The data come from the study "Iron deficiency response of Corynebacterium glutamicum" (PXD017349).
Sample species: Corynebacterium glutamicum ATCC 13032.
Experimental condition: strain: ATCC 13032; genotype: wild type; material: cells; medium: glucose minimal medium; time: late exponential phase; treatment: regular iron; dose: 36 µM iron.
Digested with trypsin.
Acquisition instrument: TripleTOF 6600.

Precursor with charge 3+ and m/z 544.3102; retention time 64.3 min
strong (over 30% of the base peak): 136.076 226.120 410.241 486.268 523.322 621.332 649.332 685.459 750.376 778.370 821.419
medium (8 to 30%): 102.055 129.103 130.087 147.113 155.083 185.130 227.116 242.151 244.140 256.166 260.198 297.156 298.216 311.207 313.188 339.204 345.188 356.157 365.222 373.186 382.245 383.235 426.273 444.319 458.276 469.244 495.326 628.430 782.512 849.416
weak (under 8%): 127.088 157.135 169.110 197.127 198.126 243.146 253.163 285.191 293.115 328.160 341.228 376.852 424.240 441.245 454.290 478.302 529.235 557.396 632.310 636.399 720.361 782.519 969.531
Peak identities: 147.113 = y1; 260.198 = y2; 444.319 = y4; 557.396 = y5; 628.430 = y6; 685.459 = y7; 782.512 = y8; 244.140 = b2; 373.186 = b3; 486.268 = b4; 649.332 = b5; 778.370 = b6; 849.416 = b7; 129.103 = y1-H2O; 130.087 = y1-NH3; 227.116 = b2-NH3; 356.157 = b3-NH3; 469.244 = b4-NH3; 632.310 = b5-NH3; 345.188 = a3; 458.276 = a4; 621.332 = a5; 750.376 = a6; 821.419 = a7; 127.088 = internal PG-CO; 155.083 = internal PG; 157.135 = internal AI-CO; 185.130 = internal AI; 226.120 = internal APG; 242.151 = internal GAI; 256.166 = internal AIA; 293.115 = internal YE; 297.156 = internal APGA; 313.188 = internal GAIA; 339.204 = internal PGAI; 410.241 = internal PGAIA; 523.322 = internal PGAIAL; 102.055 = imm E; 136.076 = imm Y
Suggested sequence: SREIYEAPGAIALIK 99%
Modified residues: none | Elemental formula: C74H123N19O22 | Monoisotopic mass: 1629.9090 Da | Mass error: -0.1 ppm | Intensity explained: 83% | From protein: Argininosuccinate synthase (argG, O85176) | Species: Corynebacterium glutamicum | Order not fixed by the main ion series: S1-R2, A12-L13